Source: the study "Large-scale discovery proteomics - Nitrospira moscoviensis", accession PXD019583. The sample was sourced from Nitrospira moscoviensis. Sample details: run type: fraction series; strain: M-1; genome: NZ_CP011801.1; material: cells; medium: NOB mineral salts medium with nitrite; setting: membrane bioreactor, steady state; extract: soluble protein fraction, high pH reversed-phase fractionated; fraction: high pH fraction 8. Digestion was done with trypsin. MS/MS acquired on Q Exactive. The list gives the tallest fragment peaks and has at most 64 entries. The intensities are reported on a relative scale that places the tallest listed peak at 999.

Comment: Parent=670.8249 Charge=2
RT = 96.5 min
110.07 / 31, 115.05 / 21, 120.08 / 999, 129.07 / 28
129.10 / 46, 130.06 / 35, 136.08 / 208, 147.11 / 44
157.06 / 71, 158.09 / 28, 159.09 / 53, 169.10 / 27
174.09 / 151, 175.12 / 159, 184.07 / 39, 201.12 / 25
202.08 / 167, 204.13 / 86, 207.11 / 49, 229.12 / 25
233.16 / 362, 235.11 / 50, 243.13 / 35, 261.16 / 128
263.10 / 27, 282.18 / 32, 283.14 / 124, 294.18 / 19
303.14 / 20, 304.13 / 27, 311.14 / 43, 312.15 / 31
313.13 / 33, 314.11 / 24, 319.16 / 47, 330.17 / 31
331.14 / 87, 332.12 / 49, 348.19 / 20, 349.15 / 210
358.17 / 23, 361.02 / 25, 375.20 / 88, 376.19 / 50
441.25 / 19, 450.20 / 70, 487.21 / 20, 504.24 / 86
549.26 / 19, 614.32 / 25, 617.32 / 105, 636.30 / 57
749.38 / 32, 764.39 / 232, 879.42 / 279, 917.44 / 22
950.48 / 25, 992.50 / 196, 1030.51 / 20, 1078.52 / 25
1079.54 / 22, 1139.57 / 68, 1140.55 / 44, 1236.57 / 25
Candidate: NSFLDFLEAER [secure, 99%]
Elemental formula: C60H89N15O20 | Monoisotopic mass: 1339.6408 Da | Precursor error: -4.2 ppm | Cleavages seen: 8 of 10 | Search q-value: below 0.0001 | Protein's organism: Nitrospira moscoviensis | Precursor neutral mass: 1339.635 Da | Order not fixed by the main ion series: N1-S2, A9-E10
Marked peaks: Imm-F at 120.08, y1-NH3 at 158.09, a2 at 174.09, y1 at 175.12, b2-H2O at 184.07, internal LD-CO at 201.12, b2 at 202.08, internal SF-CO at 207.11, internal LD at 229.12, internal FL-CO at 233.16, internal SF at 235.11, internal LE at 243.13, internal FL at 261.16, internal DF at 263.10, b3-H2O at 331.14, b3-NH3 at 332.12, internal SFL at 348.19, b3 at 349.15, y3-NH3 at 358.17, y3 at 375.20, internal FLD at 376.19, y4-NH3 at 487.21, y4 at 504.24, y5 at 617.32, y6 at 764.39, y7 at 879.42, y8 at 992.50, y9 at 1139.57